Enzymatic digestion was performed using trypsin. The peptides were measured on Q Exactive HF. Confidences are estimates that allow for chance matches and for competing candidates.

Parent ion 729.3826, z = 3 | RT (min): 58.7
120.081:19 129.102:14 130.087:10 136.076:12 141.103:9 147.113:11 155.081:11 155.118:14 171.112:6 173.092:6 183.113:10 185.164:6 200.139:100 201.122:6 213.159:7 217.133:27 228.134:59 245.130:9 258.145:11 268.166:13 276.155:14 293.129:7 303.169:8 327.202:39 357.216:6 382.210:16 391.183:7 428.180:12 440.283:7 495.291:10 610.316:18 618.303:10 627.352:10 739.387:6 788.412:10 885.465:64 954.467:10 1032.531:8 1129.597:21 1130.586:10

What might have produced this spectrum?
- NIVIATGSEATPFPGLNIDEK [99%]

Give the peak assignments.
120.081 → Imm-F
129.102 → y1-H2O
130.087 → y1-NH3
147.113 → y1
155.081 → PG internal
171.112 → GL internal
173.092 → AT internal
185.164 → IV-CO internal
200.139 → a2
213.159 → IV internal
217.133 → PF-CO internal
228.134 → b2
245.130 → PF internal
258.145 → y2-H2O
268.166 → PGL internal
276.155 → y2
327.202 → b3
382.210 → PGLN internal
391.183 → y3
440.283 → b4
495.291 → PGLNI internal
610.316 → PGLNID internal
618.303 → y5
739.387 → b8-NH3
788.412 → y7
885.465 → b9
1032.531 → y9
1129.597 → y10

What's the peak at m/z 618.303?
The peak at m/z 618.303 comes from y5, that is, the last 5 residues (NIDEK), charge 1+.

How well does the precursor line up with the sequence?
Computed m/z 729.3828, giving -0.3 ppm error.

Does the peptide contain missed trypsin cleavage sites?
The peptide contains none.